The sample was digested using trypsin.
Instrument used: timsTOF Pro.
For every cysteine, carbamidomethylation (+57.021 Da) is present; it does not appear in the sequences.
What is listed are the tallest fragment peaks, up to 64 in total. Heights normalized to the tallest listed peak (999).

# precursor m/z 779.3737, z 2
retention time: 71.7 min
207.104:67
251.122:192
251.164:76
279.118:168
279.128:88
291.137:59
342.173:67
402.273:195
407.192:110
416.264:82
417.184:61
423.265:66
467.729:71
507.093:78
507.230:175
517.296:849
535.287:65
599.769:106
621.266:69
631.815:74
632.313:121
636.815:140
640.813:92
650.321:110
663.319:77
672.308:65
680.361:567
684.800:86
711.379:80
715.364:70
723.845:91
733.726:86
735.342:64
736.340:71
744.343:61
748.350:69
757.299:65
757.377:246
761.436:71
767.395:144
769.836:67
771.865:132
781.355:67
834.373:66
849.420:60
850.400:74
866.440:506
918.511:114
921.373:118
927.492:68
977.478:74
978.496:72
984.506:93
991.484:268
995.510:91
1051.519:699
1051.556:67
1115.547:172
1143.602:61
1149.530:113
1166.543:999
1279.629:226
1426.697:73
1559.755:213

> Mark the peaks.
402.273 is y4, 517.296 is y5, 680.361 is y6, 866.440 is y7, 1051.519 is y9, 1166.543 is y10, 1279.629 is y11, 1426.697 is y12, 279.118 is b2, 507.230 is b4, 849.420 is y7-NH3, 977.478 is y8-NH3, 1149.530 is y10-NH3, 251.122 is a2

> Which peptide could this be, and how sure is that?
1) MFIDGQWYDGVVK - 0.99